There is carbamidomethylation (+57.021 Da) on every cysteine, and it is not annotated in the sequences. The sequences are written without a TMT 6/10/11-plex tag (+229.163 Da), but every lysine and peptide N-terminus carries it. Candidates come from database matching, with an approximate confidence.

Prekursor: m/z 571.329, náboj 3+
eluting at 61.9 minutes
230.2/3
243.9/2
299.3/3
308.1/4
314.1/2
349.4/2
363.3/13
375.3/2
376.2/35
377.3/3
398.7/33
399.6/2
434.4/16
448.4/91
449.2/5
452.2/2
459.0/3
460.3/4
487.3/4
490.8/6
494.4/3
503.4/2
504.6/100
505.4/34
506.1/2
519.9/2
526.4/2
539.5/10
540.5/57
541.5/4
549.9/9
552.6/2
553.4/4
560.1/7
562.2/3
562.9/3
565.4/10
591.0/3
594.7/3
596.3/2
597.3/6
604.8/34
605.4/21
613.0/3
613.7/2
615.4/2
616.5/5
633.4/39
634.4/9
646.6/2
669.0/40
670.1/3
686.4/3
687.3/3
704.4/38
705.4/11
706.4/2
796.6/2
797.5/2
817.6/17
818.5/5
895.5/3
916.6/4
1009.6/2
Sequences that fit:
1. TEHQAVLAEQK (secure, 99%)
Bond coverage: 9 of 10 | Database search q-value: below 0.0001 | Order not fixed by the main ion series: T1-E2
Explained peaks: 376.2 y1, 633.4 y3, 704.4 y4, 817.6 y5, 916.6 y6, 459.0 y6²⁺, 494.4 y7²⁺, 460.3 b2, 597.3 b3, 363.3 b4²⁺, 398.7 b5²⁺, 895.5 b6, 448.4 b6²⁺, 504.6 b7²⁺, 540.5 b8²⁺, 604.8 b9²⁺, 669.0 b10²⁺, 487.3 y2-NH3, 686.4 y4-H2O, 565.4 precursor-H2O³⁺, 377.3 y1 M+1, 634.4 y3 M+1, 705.4 y4 M+1, 818.5 y5 M+1

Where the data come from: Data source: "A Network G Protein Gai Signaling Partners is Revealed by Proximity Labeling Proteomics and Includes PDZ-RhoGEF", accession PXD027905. Sampled organism(s): Homo sapiens. Protease for the digest: trypsin. The mass spectrometer used was Orbitrap Fusion, with CID as the fragmentation method. Expect fragment mass errors of up to 0.5 m/z.